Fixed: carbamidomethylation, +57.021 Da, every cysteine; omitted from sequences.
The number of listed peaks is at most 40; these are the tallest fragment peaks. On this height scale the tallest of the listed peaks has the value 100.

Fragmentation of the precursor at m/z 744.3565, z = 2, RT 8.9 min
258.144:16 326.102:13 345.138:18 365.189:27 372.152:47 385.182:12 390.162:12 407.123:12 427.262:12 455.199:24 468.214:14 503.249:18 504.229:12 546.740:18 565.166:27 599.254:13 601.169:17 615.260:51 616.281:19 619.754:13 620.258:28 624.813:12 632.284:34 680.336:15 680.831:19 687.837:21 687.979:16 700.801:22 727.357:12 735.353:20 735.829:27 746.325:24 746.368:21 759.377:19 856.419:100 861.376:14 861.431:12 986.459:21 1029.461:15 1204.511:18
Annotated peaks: y7 at 759.377, y8 +P at 856.419, y13^2 at 680.336, b4 at 390.162, b5 +L at 503.249, b6 +E at 632.284, b4-H2O at 372.152, b6-NH3 at 615.260, precursor-H2O^2 at 735.353, y13^2 M+1 at 680.831
Plausible peptides:
- QSSSLEPADGQNVR (prob. 90%)
PTMs: none
Chemical formula: C59H98N20O25
Calculated monoisotopic mass: 1486.7012 Da
Precursor mass error: -1.8 ppm
Share of listed intensity explained: 39%
Cleavages seen: 5 of 13
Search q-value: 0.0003
Source protein: Beta-glucan synthesis-associated protein SKN1 (SKN1, P33336)
Protein's organism: Saccharomyces cerevisiae

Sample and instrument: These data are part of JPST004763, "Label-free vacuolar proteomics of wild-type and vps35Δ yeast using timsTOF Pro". Sample species: Saccharomyces cerevisiae. Isolated vacuoles digested with the iST kit; label-free DDA-PASEF on a timsTOF Pro; searched against UniProt yeast with PEAKS Studio X at 1% FDR. Conditions of this sample: strain: BY4741; material: isolated vacuoles; genotype: vps35 deletion; time: stationary phase. Protein digestion was performed with trypsin. Instrument used: timsTOF Pro.